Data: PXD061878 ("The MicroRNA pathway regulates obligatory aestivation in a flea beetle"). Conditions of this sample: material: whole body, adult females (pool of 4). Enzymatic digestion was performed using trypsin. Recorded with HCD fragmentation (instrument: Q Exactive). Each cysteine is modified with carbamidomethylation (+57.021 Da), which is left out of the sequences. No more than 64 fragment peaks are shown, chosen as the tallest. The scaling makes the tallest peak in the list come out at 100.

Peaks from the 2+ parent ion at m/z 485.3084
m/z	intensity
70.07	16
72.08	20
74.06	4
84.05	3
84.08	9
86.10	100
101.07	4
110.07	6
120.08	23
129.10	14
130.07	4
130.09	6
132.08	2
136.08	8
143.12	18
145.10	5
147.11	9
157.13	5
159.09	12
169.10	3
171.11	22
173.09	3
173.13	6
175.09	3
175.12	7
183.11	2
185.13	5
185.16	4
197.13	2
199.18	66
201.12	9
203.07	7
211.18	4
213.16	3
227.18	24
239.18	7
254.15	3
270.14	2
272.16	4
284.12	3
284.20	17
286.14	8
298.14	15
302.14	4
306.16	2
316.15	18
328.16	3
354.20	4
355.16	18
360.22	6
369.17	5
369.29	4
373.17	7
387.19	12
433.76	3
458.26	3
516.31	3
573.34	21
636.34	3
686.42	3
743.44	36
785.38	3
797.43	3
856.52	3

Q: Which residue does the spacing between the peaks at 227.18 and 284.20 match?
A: The gap comes to 57.02. The residue that fits is glycine (G), residue mass 57.02.

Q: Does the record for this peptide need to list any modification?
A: No reportable modification.

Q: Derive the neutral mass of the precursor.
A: Applying (m/z − 1.00728) × 2 yields 968.602 Da.

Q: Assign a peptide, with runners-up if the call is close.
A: LLGIGGVNVK
Conf.: confident
Close rivals: none found

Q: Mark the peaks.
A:
72.08	imm(V)
84.08	imm(K-NH3)
86.10	imm(L/I)
129.10	y1-H2O
130.09	y1-NH3
143.12	internal LG-CO
147.11	y1
171.11	internal LG
199.18	a2
227.18	b2
284.20	b3
360.22	y3
516.31	y5
573.34	y6
686.42	y7
743.44	y8
856.52	y9

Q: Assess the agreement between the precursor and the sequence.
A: Theoretical m/z 485.3082; mass error +0.4 ppm.

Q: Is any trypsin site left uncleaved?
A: None were missed.